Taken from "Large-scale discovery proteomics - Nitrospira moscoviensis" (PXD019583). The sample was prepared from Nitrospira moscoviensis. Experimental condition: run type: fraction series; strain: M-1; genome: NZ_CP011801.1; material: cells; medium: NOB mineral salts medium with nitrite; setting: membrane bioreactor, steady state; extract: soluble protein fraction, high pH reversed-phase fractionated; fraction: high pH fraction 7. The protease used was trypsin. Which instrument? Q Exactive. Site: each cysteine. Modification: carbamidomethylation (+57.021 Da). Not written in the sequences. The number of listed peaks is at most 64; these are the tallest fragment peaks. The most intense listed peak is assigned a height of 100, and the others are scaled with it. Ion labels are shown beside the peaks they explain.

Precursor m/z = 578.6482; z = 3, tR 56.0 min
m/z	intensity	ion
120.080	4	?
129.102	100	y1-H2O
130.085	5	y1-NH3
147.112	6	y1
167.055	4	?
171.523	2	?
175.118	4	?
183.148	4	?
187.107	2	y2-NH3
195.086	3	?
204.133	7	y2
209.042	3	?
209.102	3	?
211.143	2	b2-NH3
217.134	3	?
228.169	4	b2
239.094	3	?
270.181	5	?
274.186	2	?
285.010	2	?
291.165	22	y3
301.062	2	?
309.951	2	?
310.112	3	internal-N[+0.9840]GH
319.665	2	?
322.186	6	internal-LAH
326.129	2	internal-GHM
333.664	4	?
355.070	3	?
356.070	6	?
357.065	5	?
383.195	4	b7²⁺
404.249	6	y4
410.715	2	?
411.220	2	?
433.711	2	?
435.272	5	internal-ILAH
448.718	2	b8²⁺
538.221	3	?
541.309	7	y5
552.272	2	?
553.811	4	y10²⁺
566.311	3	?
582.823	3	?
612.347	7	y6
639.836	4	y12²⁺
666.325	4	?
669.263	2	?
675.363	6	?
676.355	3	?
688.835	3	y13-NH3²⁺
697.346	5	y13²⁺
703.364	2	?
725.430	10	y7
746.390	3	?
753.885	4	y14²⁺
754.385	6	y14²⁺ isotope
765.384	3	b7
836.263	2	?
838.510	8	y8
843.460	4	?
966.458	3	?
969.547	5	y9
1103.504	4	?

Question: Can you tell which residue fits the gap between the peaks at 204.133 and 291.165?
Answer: The match is serine (S): gap 87.032, residue mass 87.032.

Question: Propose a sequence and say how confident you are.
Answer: VKLDN[+0.9840]GHMILAHISGK (confidence 95%)

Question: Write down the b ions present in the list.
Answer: b2, b7 and b8.